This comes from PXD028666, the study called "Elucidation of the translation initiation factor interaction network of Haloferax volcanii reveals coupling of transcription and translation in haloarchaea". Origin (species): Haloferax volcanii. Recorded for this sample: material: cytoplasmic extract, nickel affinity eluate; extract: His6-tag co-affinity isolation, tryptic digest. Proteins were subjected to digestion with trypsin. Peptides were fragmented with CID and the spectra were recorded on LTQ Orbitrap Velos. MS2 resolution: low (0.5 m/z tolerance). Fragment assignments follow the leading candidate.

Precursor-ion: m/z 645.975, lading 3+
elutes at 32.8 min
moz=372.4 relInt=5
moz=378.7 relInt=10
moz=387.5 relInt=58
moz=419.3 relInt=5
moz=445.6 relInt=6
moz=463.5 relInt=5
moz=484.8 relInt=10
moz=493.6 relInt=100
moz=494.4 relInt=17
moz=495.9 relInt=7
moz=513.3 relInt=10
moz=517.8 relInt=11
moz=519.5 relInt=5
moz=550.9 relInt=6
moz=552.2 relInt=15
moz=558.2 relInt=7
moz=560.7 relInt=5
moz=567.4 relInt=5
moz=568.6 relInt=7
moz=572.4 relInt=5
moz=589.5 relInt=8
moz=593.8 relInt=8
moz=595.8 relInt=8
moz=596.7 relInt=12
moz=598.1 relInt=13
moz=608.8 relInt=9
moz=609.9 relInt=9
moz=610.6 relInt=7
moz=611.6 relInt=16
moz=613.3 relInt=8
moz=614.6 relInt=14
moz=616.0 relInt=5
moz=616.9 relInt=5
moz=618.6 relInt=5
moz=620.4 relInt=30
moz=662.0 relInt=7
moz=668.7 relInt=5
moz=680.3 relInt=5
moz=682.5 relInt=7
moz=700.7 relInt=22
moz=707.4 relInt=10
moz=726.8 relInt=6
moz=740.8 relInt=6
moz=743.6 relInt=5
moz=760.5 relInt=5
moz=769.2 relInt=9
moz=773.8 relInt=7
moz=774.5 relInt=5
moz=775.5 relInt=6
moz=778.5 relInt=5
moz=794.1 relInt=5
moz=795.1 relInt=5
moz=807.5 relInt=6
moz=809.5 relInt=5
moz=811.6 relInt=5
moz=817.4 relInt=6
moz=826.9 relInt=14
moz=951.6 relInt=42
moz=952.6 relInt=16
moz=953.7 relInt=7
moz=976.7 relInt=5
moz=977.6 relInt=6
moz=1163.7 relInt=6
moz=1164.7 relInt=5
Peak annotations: 387.5 [y7²⁺] | 493.6 [y9²⁺ +PD] | 769.2 [y14²⁺] | 707.4 [b7] | 700.7 [y13²⁺ or b13-H2O²⁺]
Assignment: NAVDHGIEDPDVREANGK [95%]
Molecular formula: C79H126N26O31; Theoretical neutral mass: 1934.9082 Da; Intensity explained: 28%; Cleavages seen: 4 of 17; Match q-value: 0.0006; Protein: Chemotaxis protein CheA (JK351_00575, A0A8T5C7R0); Protein positions: 471-488; Order taken from the database: N1-D4, H5-I7, E8-D9, P10-D11, V12-K18